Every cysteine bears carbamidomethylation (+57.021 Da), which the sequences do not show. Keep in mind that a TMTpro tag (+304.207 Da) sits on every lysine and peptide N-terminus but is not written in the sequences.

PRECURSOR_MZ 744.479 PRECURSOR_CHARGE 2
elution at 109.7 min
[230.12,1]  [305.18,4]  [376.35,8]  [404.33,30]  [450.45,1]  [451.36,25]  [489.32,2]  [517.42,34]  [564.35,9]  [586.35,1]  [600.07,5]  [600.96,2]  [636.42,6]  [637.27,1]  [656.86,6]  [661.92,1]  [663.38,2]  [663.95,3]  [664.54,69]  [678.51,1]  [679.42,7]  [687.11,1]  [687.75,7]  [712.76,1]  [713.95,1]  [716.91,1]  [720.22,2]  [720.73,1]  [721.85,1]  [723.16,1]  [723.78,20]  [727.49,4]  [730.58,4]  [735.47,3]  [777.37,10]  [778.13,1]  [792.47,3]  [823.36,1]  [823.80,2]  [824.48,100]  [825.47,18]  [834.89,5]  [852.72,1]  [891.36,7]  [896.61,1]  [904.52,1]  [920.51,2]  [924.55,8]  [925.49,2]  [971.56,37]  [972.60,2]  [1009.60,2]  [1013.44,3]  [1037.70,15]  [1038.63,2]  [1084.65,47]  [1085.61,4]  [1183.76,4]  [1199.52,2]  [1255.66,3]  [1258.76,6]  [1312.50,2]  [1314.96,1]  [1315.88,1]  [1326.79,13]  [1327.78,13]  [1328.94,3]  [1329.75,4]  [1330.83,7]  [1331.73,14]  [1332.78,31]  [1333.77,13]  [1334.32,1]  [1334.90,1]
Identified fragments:
- y1, 451.36
- y2, 564.35
- y3, 727.49
- y4, 824.48
- y5, 971.56
- y6, 1084.65
- b1, 404.33
- b2, 517.42
- b3, 664.54
- b5, 924.55
- b6, 1037.70
- a1, 376.35
- a2, 489.32
- a3, 636.42
- a6, 1009.60
- parent-H2O²⁺, 735.47
- y4 iso1, 825.47
- b5 iso1, 925.49
- y5 iso1, 972.60
- b6 iso1, 1038.63
- y6 iso1, 1085.61
Rank 1: VLFPYIK [confident]
Theoretical neutral mass: 1486.9409 Da | Intensity explained: 64% | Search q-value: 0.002 | From protein: Enolase-phosphatase E1 (Enoph1, Q8BGB7) | Position in protein: 30-36 | Observed mass: 1486.943 Da

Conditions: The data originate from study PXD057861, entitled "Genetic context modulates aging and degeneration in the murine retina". The sample was prepared from Mus musculus. Recorded for this sample: material: retina; mixed conditions: nine mouse strains at 4, 12 and 18 months, both sexes, plus pooled carrier channel. The digestion used trypsin. Which instrument and fragmentation? Orbitrap Eclipse and CID. Expect fragment mass errors of up to 0.5 m/z.